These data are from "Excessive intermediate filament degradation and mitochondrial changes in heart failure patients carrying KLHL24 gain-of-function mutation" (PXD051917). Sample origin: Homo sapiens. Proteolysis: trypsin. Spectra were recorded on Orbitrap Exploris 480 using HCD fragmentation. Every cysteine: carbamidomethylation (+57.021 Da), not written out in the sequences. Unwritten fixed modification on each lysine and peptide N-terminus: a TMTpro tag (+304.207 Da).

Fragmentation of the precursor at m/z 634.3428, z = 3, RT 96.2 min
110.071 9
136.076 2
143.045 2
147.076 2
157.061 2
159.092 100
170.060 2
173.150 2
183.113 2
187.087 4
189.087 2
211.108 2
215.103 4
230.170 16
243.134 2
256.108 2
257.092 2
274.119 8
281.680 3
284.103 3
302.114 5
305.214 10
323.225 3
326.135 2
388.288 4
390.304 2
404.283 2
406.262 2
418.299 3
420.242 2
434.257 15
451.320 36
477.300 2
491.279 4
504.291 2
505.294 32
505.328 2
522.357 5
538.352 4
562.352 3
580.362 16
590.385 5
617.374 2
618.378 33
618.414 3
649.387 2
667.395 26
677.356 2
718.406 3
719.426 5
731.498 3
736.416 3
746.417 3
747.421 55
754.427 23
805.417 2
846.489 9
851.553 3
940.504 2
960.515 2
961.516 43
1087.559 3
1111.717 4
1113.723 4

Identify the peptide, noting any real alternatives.
EALEVDWSSEK
How sure: 99%

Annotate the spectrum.
immonium W (159.092), int. VD (215.103), int. LE (243.134), int. WS-H2O (256.108), int. WS (274.119), y2-H2O²⁺ (281.680), int. DW (302.114), tag ion (305.214), a1 (406.262), b1 (434.257), y1 (451.320), a2 (477.300), b2 (505.294), y2-H2O (562.352), y2 (580.362), a3 (590.385), b3 (618.378), y3-H2O (649.387), y3 (667.395), a4 (719.426), y4-H2O (736.416), b4 (747.421), y4 (754.427), b5 (846.489), y5 (940.504), b6 (961.516)

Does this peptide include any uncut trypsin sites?
No site was missed.

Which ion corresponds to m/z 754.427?
Identity of m/z 754.427: y4 - the last 4 residues (SSEK), charge 1+.

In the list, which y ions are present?
y1, y2, y3, y4 and y5.

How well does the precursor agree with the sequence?
The calculated value is m/z 634.3431, and the resulting error is -0.5 ppm.